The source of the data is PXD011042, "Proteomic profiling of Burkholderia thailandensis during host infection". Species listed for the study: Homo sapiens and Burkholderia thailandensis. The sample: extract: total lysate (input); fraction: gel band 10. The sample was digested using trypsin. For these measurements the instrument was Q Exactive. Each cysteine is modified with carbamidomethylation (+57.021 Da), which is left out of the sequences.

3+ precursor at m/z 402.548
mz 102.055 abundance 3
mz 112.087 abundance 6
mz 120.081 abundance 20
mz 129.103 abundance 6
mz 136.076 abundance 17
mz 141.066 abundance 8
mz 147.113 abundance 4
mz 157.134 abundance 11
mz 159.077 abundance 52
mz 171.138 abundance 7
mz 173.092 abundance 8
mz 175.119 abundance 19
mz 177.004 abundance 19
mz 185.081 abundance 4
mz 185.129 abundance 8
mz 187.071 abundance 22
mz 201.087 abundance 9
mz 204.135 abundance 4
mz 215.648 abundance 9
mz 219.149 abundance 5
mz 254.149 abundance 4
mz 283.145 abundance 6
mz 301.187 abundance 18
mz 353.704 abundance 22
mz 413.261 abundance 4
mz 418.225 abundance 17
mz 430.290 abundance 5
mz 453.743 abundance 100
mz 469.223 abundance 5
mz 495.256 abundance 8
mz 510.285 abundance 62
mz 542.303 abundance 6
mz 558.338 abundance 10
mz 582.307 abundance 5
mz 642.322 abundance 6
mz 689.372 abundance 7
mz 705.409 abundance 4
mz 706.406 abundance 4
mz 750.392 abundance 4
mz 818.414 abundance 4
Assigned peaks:
102.06  immonium E
112.09  immonium R-NH3
120.08  immonium F
157.13  int. AI-CO
159.08  a2
173.09  int. AE-CO
175.12  y1
185.13  int. AI
187.07  b2
201.09  int. AE
215.65  y3 2+
353.70  y5 2+
413.26  y3-NH3
418.23  y6 2+
430.29  y3
453.74  y7 2+
510.29  y8 2+
542.30  y4-NH3
689.37  y5-NH3
706.41  y5
818.41  y6-NH3
Candidate: DAIAEFEVRR (near certain)
Modified residues: none
Molecular formula: C52H84N16O17
Calculated monoisotopic mass: 1204.6200 Da
Intensity explained: 73%
Backbone bonds with an ion: 6 of 9
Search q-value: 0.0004
From protein: Large ribosomal subunit protein bL9 (rplI, Q2SWJ6)
Species: Burkholderia thailandensis
Observed mass: 1204.622 Da